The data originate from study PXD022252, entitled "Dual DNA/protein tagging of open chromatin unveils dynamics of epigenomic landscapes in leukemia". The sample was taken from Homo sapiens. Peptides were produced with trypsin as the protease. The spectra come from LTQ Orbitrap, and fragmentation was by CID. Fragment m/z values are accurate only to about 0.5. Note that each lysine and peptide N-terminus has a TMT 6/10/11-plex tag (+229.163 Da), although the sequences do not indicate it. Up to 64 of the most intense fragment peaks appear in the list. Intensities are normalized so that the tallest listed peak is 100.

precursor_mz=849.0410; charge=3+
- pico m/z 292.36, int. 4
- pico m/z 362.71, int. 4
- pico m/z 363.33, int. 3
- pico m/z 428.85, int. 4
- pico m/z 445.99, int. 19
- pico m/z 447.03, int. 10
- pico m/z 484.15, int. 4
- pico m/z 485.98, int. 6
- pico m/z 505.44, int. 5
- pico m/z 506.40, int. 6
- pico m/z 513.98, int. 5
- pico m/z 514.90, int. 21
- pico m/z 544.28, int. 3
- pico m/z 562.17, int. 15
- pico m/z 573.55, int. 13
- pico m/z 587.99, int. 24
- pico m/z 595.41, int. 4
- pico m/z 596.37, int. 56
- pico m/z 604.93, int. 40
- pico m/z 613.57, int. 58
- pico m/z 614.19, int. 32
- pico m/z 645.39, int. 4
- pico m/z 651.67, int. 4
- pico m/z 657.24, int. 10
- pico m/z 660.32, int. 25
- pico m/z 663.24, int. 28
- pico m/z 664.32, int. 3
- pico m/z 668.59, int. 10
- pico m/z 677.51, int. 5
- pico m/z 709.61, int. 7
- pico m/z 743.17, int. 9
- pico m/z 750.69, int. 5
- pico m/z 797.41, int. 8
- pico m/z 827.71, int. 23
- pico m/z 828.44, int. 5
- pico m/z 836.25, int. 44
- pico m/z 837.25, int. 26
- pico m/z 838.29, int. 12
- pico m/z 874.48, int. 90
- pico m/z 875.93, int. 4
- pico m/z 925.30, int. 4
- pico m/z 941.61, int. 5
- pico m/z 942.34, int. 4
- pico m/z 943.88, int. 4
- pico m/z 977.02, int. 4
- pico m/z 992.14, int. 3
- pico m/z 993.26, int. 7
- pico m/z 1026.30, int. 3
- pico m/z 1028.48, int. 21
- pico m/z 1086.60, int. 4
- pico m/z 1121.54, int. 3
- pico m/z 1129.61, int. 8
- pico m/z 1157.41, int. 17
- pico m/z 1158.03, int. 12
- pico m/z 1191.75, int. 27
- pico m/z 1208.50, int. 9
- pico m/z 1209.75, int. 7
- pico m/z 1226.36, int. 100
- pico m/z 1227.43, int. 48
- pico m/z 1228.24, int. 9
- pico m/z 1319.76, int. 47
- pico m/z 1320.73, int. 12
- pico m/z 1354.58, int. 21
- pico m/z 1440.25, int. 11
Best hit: NSMTPNPGYQPSMNTSDMMGR
Probability: 0.90
Elemental formula: C100[13C]4H166N29[15N]O36S4
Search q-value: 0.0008
Protein's organism: Homo sapiens
Precursor neutral mass: 2544.101 Da
Ion assignments: y3+ (363.33); b8++ (514.90); b3-H2O+ (544.28); b3+ (562.17); b9++ (596.37); y11-H2O++ (604.93); y11++ (613.57); b4-H2O+ (645.39); b10++ (660.32); b4+ (663.24); b4+ 13C (664.32); y7+ (797.41); y15++ (836.25); b6+ (874.48); b8+ (1028.48); y10+ (1129.61); b19++ (1157.41); b9+ (1191.75); y11-H2O+ (1208.50); y11+ (1226.36); y11+ 13C (1227.43); b10+ (1319.76); b10+ 13C (1320.73); y12+ (1354.58)